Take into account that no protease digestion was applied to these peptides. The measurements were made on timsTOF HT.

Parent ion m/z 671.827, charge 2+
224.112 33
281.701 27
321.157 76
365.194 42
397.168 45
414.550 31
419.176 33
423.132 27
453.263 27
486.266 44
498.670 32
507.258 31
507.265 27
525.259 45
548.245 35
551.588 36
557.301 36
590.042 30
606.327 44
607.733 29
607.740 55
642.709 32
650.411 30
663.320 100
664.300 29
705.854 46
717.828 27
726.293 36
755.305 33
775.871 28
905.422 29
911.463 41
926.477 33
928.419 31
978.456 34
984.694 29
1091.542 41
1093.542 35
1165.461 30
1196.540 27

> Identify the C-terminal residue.
That is lysine (K).

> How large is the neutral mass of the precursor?
Neutral mass: 1341.639 Da; formula: (m/z − 1.00728) × 2.

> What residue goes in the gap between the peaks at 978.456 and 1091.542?
The residue matching the gap of 113.086 is leucine or isoleucine (L/I), residue mass 113.084.

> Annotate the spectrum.
663.32 is parent-NH3++, 321.16 is y3+, 606.33 is y6+, 365.19 is b3+, 1091.54 is y11+, 1093.54 is b11+, 978.46 is y10+, 224.11 is a2+, 507.26 is y5+, 905.42 is b9-H2O+, 1196.54 is b12+

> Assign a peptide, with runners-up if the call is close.
HNLGGEEVSVACK
P(correct): 99%
Alternative assignments: nothing close

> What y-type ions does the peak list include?
y3, y5, y6, y10 and y11.

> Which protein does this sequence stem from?
Alpha-2-HS-glycoprotein (Ahsg, P29699), residues 236 to 248.